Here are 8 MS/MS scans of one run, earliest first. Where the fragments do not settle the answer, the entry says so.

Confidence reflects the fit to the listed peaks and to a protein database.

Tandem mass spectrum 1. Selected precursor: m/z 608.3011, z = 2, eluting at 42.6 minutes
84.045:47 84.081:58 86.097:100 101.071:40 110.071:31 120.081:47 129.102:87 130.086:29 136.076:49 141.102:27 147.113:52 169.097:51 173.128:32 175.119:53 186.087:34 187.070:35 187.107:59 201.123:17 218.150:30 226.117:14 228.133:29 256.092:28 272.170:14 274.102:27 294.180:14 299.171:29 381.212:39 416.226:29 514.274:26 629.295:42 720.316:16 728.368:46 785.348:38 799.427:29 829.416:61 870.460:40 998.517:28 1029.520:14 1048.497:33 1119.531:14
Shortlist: {"GESLTVDNQPR": 0.99}
Ions assigned:
mz,ion
86.10,immonium L/I
829.42,y_7
175.12,y_1
84.05,immonium E-H2O
728.37,y_6
629.30,y_5
101.07,immonium Q
187.07,b_2
256.09,b_3-H2O
274.10,b_3
514.27,y_4
1029.52,y_9
272.17,y_2

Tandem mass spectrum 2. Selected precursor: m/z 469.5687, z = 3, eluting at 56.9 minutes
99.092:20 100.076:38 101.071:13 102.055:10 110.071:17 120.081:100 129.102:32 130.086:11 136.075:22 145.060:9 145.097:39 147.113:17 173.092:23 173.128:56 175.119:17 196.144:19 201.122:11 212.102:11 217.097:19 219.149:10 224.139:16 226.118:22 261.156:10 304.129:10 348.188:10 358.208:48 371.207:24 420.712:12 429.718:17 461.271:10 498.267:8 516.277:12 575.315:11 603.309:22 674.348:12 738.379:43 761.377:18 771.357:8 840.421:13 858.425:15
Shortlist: {"GSVFSAPSASGTPNK": 0.99}
Ions assigned:
mz,ion
120.08,immonium F
358.21,y_3
129.10,y_1-H2O
603.31,y_6
226.12,b_3-H2O
761.38,y_8
429.72,y_9++
147.11,y_1
858.43,y_9
840.42,y_9-H2O
674.35,y_7
420.71,y_9-H2O++
516.28,y_5
130.09,y_1-NH3
212.10,internal-PN
261.16,y_2
145.06,b_2
498.27,y_5-H2O

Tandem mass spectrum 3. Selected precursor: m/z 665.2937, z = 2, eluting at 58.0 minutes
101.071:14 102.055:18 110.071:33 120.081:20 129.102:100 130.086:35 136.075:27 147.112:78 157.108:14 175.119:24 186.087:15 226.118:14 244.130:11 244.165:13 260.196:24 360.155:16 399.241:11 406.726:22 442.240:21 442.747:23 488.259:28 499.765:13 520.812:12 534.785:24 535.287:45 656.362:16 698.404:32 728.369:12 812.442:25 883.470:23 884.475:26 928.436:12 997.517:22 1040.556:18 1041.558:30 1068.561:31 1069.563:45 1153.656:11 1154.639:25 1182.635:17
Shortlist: none found

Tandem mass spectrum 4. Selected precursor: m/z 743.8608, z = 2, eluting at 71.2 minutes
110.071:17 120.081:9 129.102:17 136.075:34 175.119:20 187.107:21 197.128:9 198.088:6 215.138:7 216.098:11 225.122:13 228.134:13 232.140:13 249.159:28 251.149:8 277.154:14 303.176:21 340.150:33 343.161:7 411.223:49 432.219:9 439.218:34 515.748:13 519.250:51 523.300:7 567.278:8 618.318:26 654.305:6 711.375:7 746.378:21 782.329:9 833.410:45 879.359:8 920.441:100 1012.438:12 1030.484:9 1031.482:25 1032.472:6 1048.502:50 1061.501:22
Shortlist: {"[Gln->pyro-Glu]-QLDVQSSQVSEAGR": 0.99}
Ions assigned:
mz,ion
920.44,y_9
519.25,y_5
1048.50,y_10
411.22,a_4
833.41,y_8
439.22,b_4
340.15,b_3
618.32,y_6
1031.48,y_10-NH3
187.11,internal-VS
746.38,y_7
303.18,y_3
175.12,y_1
228.13,internal-VQ
225.12,b_2
515.75,y_10-H2O++
232.14,y_2
216.10,internal-QS
432.22,y_4
1030.48,y_10-H2O
197.13,a_2
567.28,b_5
343.16,internal-DVQ
654.31,b_6
198.09,internal-QS-H2O

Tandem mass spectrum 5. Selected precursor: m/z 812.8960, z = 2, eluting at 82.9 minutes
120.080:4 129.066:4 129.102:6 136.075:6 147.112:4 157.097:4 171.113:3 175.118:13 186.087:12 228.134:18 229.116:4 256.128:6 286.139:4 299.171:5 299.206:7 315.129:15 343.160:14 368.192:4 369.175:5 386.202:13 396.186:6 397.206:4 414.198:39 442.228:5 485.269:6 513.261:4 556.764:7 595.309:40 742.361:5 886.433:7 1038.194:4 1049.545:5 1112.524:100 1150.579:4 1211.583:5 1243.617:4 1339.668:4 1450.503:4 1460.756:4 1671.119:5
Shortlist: {"ADVGAVPEGSFPSTYK": 0.90}
Ions assigned:
mz,ion
1112.52,y_10
595.31,y_5
414.20,b_5
228.13,internal-VGA
343.16,b_4
386.20,a_5
886.43,y_8
556.76,y_10++
485.27,a_6
396.19,b_5-H2O
129.10,y_1-H2O
136.08,immonium Y
1211.58,y_11
157.10,internal-VG
120.08,immonium F
286.14,b_3
513.26,b_6
1339.67,y_13
147.11,y_1
129.07,internal-GA
397.21,internal-AVPE
171.11,internal-AV

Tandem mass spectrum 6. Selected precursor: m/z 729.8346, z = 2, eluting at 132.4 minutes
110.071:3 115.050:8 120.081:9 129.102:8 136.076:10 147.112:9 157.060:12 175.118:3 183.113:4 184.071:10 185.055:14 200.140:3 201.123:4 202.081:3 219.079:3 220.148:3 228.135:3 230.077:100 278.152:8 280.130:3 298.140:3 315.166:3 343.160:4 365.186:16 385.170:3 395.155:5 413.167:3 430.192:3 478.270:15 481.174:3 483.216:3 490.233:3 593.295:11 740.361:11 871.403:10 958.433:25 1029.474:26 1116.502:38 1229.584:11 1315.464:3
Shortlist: {"LSNDLMGSYAEMK": 0.90}
Ions assigned:
mz,ion
1029.47,y_9
136.08,immonium Y
147.11,y_1
278.15,y_2
129.10,y_1-H2O
201.12,b_2
183.11,b_2-H2O
315.17,b_3
430.19,b_4
298.14,b_3-NH3
413.17,b_4-NH3

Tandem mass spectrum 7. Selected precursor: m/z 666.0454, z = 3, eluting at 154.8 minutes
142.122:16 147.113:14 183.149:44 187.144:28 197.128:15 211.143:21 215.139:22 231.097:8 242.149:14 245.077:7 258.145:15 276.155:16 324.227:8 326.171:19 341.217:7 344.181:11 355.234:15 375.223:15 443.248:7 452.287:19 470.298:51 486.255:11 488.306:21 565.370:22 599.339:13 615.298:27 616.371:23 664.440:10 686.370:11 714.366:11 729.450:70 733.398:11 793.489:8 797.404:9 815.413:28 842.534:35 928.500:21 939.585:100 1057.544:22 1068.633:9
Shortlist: {"LTEVKDELEPLLQLVEK": 0.99}
Ions assigned:
mz,ion
939.59,y_8
729.45,y_6
470.30,y_8++
183.15,internal-PL-CO
842.53,y_7
187.14,a_2
815.41,b_7
616.37,y_5
215.14,b_2
1057.54,b_9
565.37,internal-PLLQL
211.14,internal-PL
928.50,b_8
488.31,y_4
452.29,internal-PLLQ
326.17,b_3-H2O
276.16,y_2
375.22,y_3
197.13,b_2-H2O
355.23,internal-LLQ
258.15,y_2-H2O
147.11,y_1
242.15,internal-LQ
599.34,y_5-NH3
486.26,internal-KDEL
686.37,b_6
344.18,b_3
664.44,internal-PLLQLV
797.40,b_7-H2O
1068.63,y_9
324.23,internal-PLL
231.10,internal-TE
443.25,b_4
245.08,internal-DE
341.22,internal-QLV

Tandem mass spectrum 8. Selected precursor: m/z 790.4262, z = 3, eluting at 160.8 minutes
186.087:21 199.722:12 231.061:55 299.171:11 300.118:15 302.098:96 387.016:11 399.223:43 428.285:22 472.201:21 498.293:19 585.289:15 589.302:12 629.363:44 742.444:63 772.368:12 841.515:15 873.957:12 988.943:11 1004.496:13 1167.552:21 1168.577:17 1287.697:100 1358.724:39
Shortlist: {"DDAVALVDVIAPSDFVLNSPIAK": 0.90}
Ions assigned:
mz,ion
1287.70,y_12
302.10,b_3
742.44,y_7
231.06,b_2
629.36,y_6
399.22,internal-ALVD
1358.72,y_13
428.29,y_4
472.20,b_5
498.29,y_5-NH3
300.12,internal-PSD
841.52,y_8
585.29,b_6

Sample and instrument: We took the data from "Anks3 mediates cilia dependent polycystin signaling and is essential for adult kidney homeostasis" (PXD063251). Species sampled: Mus musculus. The study asks how Anks3 mediates cilia-dependent polycystin signaling in the kidney. Anks3 was immunoprecipitated from primary kidney cell cultures of an inducible Pkd1 conditional mouse line, with (Pkd1 knockout) or without (wild type) in vitro doxycycline induction, three mice each. The Anks3 interactors and phosphorylation changes were compared by label-free proteomics. Anti-Anks3 immunoprecipitation with Protein G magnetic beads; SDS-PAGE, 75 kDa band excised, in-gel reduction, alkylation and trypsin digestion; nanoACQUITY C18 nanoLC, Orbitrap HCD MS/MS, label-free quantitation, triplicate injections. Recorded for this sample: strain: Pkd1 flox/flox; Pax8rtTA; TetOCre; material: primary kidney cell culture; extract: anti-Anks3 immunoprecipitate, 75 kDa gel band. The digest was prepared with trypsin. Mass spectrometer used: Q Exactive Plus.